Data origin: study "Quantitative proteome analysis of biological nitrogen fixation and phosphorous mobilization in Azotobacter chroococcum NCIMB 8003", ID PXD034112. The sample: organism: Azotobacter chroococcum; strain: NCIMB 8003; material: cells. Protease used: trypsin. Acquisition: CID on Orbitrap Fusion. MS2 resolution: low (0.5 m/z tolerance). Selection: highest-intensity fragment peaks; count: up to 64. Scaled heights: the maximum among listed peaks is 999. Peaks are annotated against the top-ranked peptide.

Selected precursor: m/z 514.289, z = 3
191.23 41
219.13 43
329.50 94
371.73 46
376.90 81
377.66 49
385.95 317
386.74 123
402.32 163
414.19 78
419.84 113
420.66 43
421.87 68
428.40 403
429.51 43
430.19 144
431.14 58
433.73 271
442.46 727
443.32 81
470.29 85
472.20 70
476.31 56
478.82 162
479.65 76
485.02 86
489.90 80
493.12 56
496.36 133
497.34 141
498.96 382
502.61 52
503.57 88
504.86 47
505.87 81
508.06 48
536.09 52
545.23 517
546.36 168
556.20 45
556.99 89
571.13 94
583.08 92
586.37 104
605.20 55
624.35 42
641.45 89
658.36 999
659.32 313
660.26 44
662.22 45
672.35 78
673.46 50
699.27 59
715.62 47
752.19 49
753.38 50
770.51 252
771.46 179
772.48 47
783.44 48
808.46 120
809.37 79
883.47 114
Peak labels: 430.19 y4, 545.23 y5 +D, 658.36 y6 +L, 421.87 y8²⁺ +AL, 478.82 y9²⁺ +N, 472.20 b4, 770.51 b7 +INA, 385.95 b7²⁺, 883.47 b8 +L, 442.46 b8²⁺, 498.96 b9²⁺ +L, 376.90 b7-H2O²⁺, 489.90 b9-H2O²⁺, 433.73 b8-NH3²⁺ or b8-H2O²⁺, 431.14 y4 isotope, 546.36 y5 isotope, 659.32 y6 isotope
Call: SLRDINALLDPDAK
Estimated confidence: near certain
Modifications: none
Elemental formula: C66H113N19O23
Monoisotopic mass: 1539.8257 Da
Backbone bonds with an ion: 7 of 13
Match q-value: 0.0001
Precursor neutral mass: 1539.845 Da
Order taken from the database: S1-D4, P11-K14